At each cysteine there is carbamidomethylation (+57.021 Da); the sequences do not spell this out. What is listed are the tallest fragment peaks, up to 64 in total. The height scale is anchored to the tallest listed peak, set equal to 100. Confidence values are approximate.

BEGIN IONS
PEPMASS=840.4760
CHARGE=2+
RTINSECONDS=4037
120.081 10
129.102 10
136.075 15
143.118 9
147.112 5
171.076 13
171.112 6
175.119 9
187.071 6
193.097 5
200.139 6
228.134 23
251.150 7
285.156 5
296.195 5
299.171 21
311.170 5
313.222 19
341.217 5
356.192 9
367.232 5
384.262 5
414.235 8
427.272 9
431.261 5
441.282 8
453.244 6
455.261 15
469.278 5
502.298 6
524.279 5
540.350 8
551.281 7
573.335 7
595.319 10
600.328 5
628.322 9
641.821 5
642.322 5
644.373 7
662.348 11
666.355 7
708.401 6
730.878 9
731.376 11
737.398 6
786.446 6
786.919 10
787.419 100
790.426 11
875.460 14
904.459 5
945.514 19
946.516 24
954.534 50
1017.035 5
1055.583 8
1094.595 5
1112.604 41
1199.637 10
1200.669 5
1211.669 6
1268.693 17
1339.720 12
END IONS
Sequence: IGGIAGVGTPAAAAAAAAAAK
How sure: 99%
Mods: none
Chemical formula: C73H126N22O23
Monoisotopic mass: 1678.9366 Da
Bond coverage: 14 of 20
Species: Homo sapiens
Measured neutral mass: 1678.937 Da
Order taken from the database: I1-G2, P10-A11
Interpreted peaks:
y1 147.11
y5 431.26
y6 502.30
y7 573.34
y8 644.37
y10 786.45
y12 954.53
y13 1055.58
y14 1112.60
y15 1211.67
y16 1268.69
y17 1339.72
b2 171.11
b3 228.13
b4 341.22
b6 469.28
y1-H2O 129.10
y5-NH3 414.24
y14-H2O 1094.60
b9-H2O 708.40
a2 143.12
a3 200.14
a4 313.22
a6 441.28
int AGVG 285.16
int GGIA 299.17
int PAAA 311.17
int PAAAAA 453.24

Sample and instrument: The material is from Homo sapiens. Note that fragmentation was by HCD.